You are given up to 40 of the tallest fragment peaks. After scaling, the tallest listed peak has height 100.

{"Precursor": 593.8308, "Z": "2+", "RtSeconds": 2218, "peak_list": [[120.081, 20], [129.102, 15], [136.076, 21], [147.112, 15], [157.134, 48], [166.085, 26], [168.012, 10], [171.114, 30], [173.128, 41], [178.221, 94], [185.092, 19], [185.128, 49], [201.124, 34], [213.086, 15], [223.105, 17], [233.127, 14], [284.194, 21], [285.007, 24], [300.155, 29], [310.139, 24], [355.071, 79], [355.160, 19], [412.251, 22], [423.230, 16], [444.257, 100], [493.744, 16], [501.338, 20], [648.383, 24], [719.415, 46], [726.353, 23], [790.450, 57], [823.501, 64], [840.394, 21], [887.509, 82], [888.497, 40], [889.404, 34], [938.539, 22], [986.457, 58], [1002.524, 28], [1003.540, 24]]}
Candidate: LADPAAM[Oxidation]LAGIK
How sure: firm
Close rivals: none in contention
Elemental formula: C52H91N13O16S | Precursor mass error: +3.6 ppm | Bonds covered: 7 of 11 | Measured neutral mass: 1185.647 Da | Residues whose order the peaks leave open: L1-A2, L8-I11
Fragment assignments: 129.102 [y1-H2O] | 147.112 [y1] | 157.134 [a2] | 185.128 [b2] | 300.155 [b3] | 355.160 [internal-ADPA] | 444.257 [y9^2] | 501.338 [y5] | 648.383 [y6] | 719.415 [y7] | 790.450 [y8] | 823.501 [y9-CH4SO] | 887.509 [y9] | 1002.524 [y10]

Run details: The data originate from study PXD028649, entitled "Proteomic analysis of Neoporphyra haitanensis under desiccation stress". This sample is of Pyropia haitanensis origin. The digestion used trypsin. Measured on Orbitrap Fusion Lumos (HCD).